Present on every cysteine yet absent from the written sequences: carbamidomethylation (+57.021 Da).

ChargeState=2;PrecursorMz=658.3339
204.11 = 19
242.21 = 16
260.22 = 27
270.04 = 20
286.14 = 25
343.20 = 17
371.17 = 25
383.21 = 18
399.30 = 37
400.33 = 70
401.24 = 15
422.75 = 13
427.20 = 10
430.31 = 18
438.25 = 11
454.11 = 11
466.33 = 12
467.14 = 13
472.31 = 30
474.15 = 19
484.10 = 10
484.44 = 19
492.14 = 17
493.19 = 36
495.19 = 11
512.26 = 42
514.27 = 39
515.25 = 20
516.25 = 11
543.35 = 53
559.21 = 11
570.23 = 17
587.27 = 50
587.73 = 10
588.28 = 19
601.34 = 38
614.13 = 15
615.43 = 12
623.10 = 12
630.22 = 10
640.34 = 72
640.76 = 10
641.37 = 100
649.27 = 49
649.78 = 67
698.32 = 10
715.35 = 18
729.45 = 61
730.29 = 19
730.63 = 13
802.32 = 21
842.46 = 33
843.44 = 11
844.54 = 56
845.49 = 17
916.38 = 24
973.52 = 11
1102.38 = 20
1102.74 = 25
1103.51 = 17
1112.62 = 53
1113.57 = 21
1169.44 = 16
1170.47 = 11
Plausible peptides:
  NVEMLAGSNPVGK [99%]
Modifications: none
Chemical formula: C55H94N16O19S
Calculated mass: 1314.6602 Da
Backbone bonds with an ion: 8 of 12
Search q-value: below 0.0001
Protein match: SOUL heme-binding protein (AB1Y20_001072, A0AB34KAX1)
Protein positions: 99-111
Species: Prymnesium parvum
Fragment assignments:
y2 204.11
y4 400.33
y5 514.27
y6 601.34
y8 729.45
y9 842.46
y10 973.52
b3 343.20
b4 474.15
b5 587.27
b7 715.35
b8 802.32
b9 916.38
b11 1112.62
b12 1169.44
y3-17 286.14
y4-17 383.21
b5-17 570.23
b6-18 640.34
b7-17 698.32
a5 559.21
prec-18(2+) 649.78
y4 M+1 401.24
y8 M+1 730.29
y9 M+1 843.44
b11 M+1 1113.57
b12 M+1 1170.47

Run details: Sample origin: Prymnesium parvum. Sample conditions: strain: 12B1; material: lyophilized cell pellet; extract: tryptic peptides (urea/SDS lysate). Digestion was done with trypsin. Instrument: Orbitrap Fusion; fragmentation: CID. Fragment masses are of low resolution, good to about 0.5 m/z.